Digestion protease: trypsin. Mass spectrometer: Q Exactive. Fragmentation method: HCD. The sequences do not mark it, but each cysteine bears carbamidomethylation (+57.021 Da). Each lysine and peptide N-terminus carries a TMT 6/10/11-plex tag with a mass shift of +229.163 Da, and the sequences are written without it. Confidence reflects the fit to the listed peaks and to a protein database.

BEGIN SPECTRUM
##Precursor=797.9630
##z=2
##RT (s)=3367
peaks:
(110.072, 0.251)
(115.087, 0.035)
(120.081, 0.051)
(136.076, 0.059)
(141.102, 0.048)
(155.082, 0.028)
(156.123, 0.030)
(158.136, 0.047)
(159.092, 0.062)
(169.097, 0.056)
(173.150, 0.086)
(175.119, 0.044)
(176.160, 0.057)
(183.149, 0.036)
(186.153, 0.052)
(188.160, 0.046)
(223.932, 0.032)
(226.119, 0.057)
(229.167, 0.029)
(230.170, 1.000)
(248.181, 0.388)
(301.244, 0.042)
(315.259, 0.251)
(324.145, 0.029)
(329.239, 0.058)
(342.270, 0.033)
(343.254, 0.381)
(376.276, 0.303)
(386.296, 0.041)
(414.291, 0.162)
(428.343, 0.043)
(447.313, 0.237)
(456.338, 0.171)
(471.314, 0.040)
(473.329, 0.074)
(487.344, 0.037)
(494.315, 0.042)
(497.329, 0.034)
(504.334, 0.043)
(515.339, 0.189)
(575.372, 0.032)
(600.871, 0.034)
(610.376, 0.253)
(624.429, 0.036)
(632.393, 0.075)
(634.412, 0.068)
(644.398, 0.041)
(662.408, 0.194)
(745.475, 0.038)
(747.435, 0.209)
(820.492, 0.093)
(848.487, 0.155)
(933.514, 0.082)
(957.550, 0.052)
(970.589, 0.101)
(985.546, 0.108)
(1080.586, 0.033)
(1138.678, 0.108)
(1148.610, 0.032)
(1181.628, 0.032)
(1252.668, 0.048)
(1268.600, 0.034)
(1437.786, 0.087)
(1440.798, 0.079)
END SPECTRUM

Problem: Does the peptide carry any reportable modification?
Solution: No modification to report.

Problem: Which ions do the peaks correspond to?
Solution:
376.276 → y1
447.313 → y2
610.376 → y3
747.435 → y4
933.514 → y5
1080.586 → y6
1181.628 → y7
1252.668 → y8
343.254 → b1
414.291 → b2
515.339 → b3
662.408 → b4
848.487 → b5
985.546 → b6
1148.610 → b7
497.329 → b3-H2O
644.398 → b4-H2O
315.259 → a1
386.296 → a2
487.344 → a3
634.412 → a4
820.492 → a5
957.550 → a6
324.145 → internal WH
110.072 → H immonium
120.081 → F immonium
136.076 → Y immonium
159.092 → W immonium
230.170 → tag ion

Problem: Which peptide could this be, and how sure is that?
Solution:
1. LATFWHYAK: 99%

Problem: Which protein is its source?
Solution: ATP synthase F(0) complex subunit g, mitochondrial (Atp5mg, Q9CPQ8), residues 27 to 35.

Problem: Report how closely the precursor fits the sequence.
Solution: The expected m/z is 797.9609, making the error +2.6 ppm.

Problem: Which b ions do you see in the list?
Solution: b1, b2, b3, b4, b5, b6 and b7.